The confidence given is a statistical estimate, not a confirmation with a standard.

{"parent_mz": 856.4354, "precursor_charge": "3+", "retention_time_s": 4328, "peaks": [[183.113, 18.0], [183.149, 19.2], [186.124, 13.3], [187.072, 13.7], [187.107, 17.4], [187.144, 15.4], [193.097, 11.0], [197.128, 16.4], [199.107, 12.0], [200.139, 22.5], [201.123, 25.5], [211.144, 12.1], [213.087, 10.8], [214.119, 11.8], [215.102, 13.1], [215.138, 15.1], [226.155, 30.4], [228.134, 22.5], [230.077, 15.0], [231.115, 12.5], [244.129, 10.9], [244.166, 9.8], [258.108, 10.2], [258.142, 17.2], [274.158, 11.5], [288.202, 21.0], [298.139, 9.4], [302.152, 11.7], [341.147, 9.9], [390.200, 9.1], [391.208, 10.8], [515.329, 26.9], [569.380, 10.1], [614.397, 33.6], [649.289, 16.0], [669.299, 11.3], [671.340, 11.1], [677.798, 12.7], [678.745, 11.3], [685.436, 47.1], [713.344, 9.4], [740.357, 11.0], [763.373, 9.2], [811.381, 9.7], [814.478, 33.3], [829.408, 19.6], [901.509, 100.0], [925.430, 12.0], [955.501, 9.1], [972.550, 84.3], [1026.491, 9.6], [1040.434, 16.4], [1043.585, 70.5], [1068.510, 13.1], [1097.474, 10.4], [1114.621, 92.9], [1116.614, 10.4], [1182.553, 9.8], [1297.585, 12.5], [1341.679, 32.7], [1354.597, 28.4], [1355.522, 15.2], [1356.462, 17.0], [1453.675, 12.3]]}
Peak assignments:
- 288.202: y2 +LR
- 515.329: y4 +NL
- 614.397: y5 +V
- 685.436: y6 +A
- 814.478: y7 +E
- 901.509: y8 +S
- 972.550: y9 +A
- 1043.585: y10 +A
- 1114.621: y11 +A
- 258.142: b3 +GVT
- 1068.510: b10
- 1182.553: b11 +N
- 1297.585: b12 +D
- 649.289: b12++
- 1354.597: b13 +G
- 677.798: b13++
- 1453.675: b14 +V
- 669.299: b13-NH3++
- 183.113: int(VT-H2O)
- 186.124: int(VN-CO)
- 197.128: int(PV)
- 199.107: int(TP)
- 200.139: int(NL-CO)
- 201.123: int(VT)
- 214.119: int(VN)
- 228.134: int(NL)
- 230.077: int(ND)
- 391.208: int(PVH[+57.0215])
Rank 1: GVTPVH[+57.0215]FDSANDGVAAASEAVNLLR, speculative, 30%; or [+57.0215]-GVTPVHFDSANDGVAAASEAVNLLR, speculative, 15%

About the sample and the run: Sample origin: Escherichia coli. The enzyme used for digestion was trypsin. MS/MS on Q Exactive, fragmentation by HCD.